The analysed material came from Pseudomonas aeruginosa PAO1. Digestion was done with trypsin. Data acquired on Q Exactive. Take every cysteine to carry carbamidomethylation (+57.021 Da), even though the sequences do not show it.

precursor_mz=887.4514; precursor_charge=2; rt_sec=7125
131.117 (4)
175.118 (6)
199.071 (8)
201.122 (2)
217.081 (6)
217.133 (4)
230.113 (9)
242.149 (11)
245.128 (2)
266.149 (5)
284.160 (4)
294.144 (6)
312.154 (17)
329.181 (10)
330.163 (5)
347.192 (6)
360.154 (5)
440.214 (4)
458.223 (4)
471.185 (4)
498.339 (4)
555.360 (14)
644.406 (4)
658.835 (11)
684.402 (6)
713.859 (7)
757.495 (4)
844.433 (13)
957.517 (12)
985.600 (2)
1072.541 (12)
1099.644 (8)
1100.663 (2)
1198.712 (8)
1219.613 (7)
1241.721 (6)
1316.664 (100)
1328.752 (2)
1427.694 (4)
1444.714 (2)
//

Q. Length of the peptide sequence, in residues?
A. A total of 15 residues.

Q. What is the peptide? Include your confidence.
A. ESLQPFDLCEGPLLR
Estimated confidence: strong, 90%

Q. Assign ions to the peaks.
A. y11 (1316.664); b3-H2O (312.154); y5 (555.360); y7 (844.433); y8 (957.517); y9 (1072.541); int LQ (242.149); y11^2 (658.835); int SLQ (329.181); b2-H2O (199.071); y12-H2O^2 (713.859); y10 (1219.613); b2 (217.081); y1 (175.118); y6 (684.402); int PFD (360.154); b3 (330.163); y12-NH3 (1427.694); b4-H2O (440.214); b4 (458.223); int PF-CO (217.133); y4 (498.339); y12 (1444.714); int PF (245.128); int SL (201.122)

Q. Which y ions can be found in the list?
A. y1, y4, y5, y6, y7, y8, y9, y10, y11 and y12.